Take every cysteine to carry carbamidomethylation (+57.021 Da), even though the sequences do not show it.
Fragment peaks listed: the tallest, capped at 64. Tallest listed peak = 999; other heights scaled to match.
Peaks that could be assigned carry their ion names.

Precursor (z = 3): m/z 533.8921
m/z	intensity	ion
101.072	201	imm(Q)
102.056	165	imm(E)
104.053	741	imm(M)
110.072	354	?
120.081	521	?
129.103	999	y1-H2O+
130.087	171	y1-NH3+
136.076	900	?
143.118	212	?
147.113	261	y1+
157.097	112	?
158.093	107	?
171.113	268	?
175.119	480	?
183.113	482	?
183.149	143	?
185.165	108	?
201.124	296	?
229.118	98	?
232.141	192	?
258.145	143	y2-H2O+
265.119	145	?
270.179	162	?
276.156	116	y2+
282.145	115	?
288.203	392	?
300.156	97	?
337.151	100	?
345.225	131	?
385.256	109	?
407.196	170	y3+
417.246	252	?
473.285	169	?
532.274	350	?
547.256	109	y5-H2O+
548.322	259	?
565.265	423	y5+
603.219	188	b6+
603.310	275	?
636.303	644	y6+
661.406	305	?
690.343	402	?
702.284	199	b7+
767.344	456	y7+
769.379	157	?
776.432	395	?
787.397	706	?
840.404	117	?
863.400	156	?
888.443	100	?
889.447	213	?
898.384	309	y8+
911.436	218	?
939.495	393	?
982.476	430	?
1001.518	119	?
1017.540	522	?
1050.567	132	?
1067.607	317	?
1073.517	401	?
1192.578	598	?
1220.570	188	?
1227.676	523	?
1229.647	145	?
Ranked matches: {"GCQADAVMMAGTMEK": "99%"}
Molecular formula: C62H106N18O23S4 | Theoretical neutral mass: 1598.6561 Da | Mass error: -1.0 ppm | Bonds covered: 8 of 14 | Source protein: Metacaspase (Tb11.02.0730, Q386I9) | Protein's organism: Trypanosoma brucei

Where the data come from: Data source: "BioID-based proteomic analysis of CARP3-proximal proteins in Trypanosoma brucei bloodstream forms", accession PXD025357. Origin (species): Trypanosoma brucei. Conditions of this sample: material: cells; time: bloodstream form. Digestion of the proteins employed trypsin. Mass spectrometer: Q Exactive. Processing: isotope clusters collapsed and converted to charge 1; other peaks left as measured.